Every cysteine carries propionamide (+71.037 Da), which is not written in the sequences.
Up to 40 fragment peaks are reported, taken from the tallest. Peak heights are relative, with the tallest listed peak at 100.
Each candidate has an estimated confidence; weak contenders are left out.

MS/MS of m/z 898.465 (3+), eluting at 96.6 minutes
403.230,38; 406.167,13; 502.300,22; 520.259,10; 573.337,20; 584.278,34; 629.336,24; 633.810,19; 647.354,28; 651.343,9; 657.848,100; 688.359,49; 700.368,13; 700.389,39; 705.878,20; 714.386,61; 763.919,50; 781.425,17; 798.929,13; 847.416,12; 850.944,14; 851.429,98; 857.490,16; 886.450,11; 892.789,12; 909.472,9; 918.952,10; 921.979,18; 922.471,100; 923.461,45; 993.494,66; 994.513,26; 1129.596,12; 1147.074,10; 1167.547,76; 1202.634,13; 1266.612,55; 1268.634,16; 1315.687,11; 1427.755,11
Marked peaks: 922.471 -> y8, 657.848 -> b13 2+, 851.429 -> y7, 1167.547 -> y10, 993.494 -> y9, 714.386 -> b14 2+, 1266.612 -> y11, 763.919 -> b15 2+, 688.359 -> y6, 403.230 -> y3, 584.278 -> y10 2+, 647.354 -> b5, 994.513 -> b19-H2O 2+, 629.336 -> b12 2+, 502.300 -> y4, 573.337 -> y5, 705.878 -> b14-NH3 2+, 633.810 -> y11 2+, 921.979 -> b18 2+, 857.490 -> b7, 850.944 -> b16 2+, 1202.634 -> b23 2+, 406.167 -> b3, 1129.596 -> b11, 892.789 -> p-NH3 3+, 1427.755 -> b14, 886.450 -> b17 2+, 918.952 -> y18 2+
Assignment: YQNLKPIGSGAQGIVCAAYDAVLDR (very high, 99%)
Monoisotopic mass: 2692.3643 Da | Explained intensity: 83% | Protein match: Mitogen-activated protein kinase 10 (MAPK10, P53779) | Protein's organism: Homo sapiens | Neutral mass: 2692.373 Da | Stretches of unproven order: Y1-N3, L4-K5, P6-I7, G8-A11, D24-R25

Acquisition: Origin (species): Homo sapiens. Conditions of this sample: material: cerebral cortex; clinical group: chronic traumatic encephalopathy; extract: sarkosyl-insoluble fraction. The digesting enzyme was trypsin. Data were collected on timsTOF Pro.